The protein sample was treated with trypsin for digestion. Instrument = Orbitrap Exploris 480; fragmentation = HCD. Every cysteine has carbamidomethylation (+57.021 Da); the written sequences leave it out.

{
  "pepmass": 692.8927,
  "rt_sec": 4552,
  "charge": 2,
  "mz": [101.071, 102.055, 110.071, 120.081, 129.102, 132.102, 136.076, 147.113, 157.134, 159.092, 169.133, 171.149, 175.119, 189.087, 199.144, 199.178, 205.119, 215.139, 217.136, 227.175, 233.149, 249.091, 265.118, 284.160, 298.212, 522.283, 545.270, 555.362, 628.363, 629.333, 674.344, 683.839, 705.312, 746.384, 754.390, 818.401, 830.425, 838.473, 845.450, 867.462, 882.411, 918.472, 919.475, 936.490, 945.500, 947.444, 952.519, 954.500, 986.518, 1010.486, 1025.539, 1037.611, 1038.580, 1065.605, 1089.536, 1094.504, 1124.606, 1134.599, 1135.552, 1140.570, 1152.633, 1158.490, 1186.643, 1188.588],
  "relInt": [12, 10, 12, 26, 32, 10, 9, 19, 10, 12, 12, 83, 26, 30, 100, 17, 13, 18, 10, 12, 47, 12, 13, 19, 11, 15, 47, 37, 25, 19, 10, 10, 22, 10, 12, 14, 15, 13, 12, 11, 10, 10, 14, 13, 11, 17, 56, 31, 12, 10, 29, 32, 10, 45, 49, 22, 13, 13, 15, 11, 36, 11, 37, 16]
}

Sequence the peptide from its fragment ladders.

From precursor m/z 692.8927 and charge 2+, the neutral mass comes to 1383.771 Da.

Reading from the C-terminal end, the y series starts at water plus a proton (19.018):
y1 132.102: +113.084 = L/I
y2 233.149: +101.047 = T
y? 830.425: +597.276 = a gap, not read here
y? 986.518: +156.093 = R
y? 1186.643: +200.125 = a mass that would fit L/I + S, or T + V
Spacing between the final y ion and MH+: 198.14 = maybe V + V

b ions: N-terminus first, starting mass one proton (1.007):
b2 199.144: +198.137 = maybe V + V
b? 555.362: +356.218 = a gap, not read here
b? 838.473: +283.111 = a gap, not read here
b? 952.519: +114.046 = N
b? 1065.605: +113.086 = L/I
b? 1152.633: +87.028 = S
The whole peptide (MH+ - H2O) lies 214.13 above the last b ion, matching a mass that would fit L/I + T

So far the sequence reads (198.137 Da)(200.125 Da)R(283.111 Da)NLSTL, with masses in place of the unread parts. L is written for L/I.

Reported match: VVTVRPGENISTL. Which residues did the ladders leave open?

VV accounts for the 198.137 gap (calc. 198.137).
TV accounts for the 200.125 gap (calc. 200.116).
PGE accounts for the 283.111 gap (calc. 283.117).
Total: 1383.772 Da calculated, 1383.771 Da from the precursor.

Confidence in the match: 0.99
Assigned peaks:
132.10	y_1
233.15	y_2
830.43	y_8
986.52	y_9
1186.64	y_11
199.14	b_2
555.36	b_5
838.47	b_8
952.52	b_9
1065.61	b_10
1152.63	b_11
215.14	y_2-H2O
171.15	a_2
1037.61	a_10
102.06	imm(E)